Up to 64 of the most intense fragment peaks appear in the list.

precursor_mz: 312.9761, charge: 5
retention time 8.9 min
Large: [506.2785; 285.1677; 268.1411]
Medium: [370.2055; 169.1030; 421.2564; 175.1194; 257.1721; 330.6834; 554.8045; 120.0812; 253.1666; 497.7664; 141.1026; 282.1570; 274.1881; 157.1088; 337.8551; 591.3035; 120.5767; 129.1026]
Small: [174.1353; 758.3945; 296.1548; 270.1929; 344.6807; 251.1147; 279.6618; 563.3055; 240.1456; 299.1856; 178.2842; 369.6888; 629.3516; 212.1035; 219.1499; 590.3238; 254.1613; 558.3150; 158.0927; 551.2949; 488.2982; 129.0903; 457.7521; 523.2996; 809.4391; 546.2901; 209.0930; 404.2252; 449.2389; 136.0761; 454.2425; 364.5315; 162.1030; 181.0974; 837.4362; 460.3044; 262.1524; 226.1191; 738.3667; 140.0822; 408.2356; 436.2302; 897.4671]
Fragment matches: F immonium (120.0812), y1-H2O+ (157.1088), y1-NH3+ (158.0927), y1+ (175.1194), int QP (226.1191), int PR (254.1613), a2+ (257.1721), b2-NH3+ (268.1411), y2+ (274.1881), y4++ (279.6618), b2+ (285.1677), y8+++ (337.8551), y9+++ (370.2055), y3-NH3+ (404.2252), y3+ (421.2564), b4-NH3+ (436.2302), y7-NH3++ (449.2389), int PREA (454.2425), y7++ (457.7521), y8-NH3++ (497.7664), y8++ (506.2785), y9-NH3++ (546.2901), int PPREA (551.2949), y9++ (554.8045), y4+ (558.3150), y10++ (590.3238), int PREAH (591.3035), y5+ (629.3516), int PREAHF (738.3667), y6+ (758.3945), y7-NH3+ (897.4671)
Suggested sequence: RQPAPPREAHFVR
Conf.: 99%
Mods: none
Calculated monoisotopic mass: 1559.8433 Da
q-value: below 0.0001
Observed mass: 1559.844 Da

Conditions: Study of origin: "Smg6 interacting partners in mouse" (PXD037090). The sample originates from Mus musculus. Experimental condition: material: chromatoid body from testis; genotype: Smg6 germ-cell conditional knockout (Ngn3-Cre); extract: DDX4 immunoprecipitation (chromatoid body isolation). Proteins were subjected to digestion with trypsin. These are HCD spectra acquired on LTQ Orbitrap Elite.